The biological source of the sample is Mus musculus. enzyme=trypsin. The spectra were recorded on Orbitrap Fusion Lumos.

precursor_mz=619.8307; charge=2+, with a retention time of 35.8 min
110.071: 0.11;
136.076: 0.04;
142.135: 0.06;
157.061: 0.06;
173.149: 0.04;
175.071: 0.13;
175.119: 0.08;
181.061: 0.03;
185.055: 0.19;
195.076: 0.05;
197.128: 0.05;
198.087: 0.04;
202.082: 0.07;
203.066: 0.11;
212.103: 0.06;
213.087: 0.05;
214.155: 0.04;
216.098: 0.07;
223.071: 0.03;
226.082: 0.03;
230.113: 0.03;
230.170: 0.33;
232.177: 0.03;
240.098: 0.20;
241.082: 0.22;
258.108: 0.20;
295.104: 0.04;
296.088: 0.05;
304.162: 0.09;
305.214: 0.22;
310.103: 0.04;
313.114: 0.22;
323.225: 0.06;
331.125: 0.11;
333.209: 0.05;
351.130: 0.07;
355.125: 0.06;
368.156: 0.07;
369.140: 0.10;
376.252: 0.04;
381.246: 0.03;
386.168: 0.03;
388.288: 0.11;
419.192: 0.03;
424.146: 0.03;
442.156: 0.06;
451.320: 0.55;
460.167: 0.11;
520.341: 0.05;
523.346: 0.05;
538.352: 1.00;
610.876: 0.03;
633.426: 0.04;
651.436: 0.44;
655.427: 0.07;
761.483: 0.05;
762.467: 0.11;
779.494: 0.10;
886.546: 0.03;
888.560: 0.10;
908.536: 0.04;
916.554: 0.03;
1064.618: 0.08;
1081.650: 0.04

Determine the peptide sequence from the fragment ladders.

A neutral mass of 1237.647 Da follows from the precursor at m/z 619.8307 with charge 2+.

y ladder as read from the C-terminus, with water plus a proton (19.018) as the base:
y1 451.320: +432.302 = K(+304.21)
y2 538.352: +87.032 = S
y3 651.436: +113.084 = L/I
y4 779.494: +128.058 = Q
y5 908.536: +129.042 = E
The last y ion falls 330.12 short of MH+, which corresponds to an unresolved gap

We read the b series from the N-terminus, starting from a proton (1.007):
b2 203.066: +202.059 = a gap, perhaps A + M, or D + S
b3 331.125: +128.059 = Q
b4 460.167: +129.042 = E

These steps get as far as (202.059 Da)QEQLSK[TMTpro], leaving the gaps open. I and L are not distinguished.

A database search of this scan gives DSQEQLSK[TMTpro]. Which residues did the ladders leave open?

- DS: calculated 202.059, observed 202.059
Peptide mass: 1237.647 Da (calculated).

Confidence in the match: 0.99
Fragment assignments: 175.071 a2, 185.055 b2-18, 198.087 internal-SQ-18, 203.066 b2, 216.098 internal-SQ, 230.113 internal-QE-28, 240.098 internal-QE-18, 258.108 internal-QE, 305.214 intact tag, 313.114 b3-18, 331.125 b3, 368.156 internal-QEQ-18, 381.246 y4-18^2, 386.168 internal-QEQ, 442.156 b4-18, 451.320 y1, 460.167 b4, 520.341 y2-18, 538.352 y2, 633.426 y3-18, 651.436 y3, 761.483 y4-18, 762.467 y4-17, 779.494 y4, 908.536 y5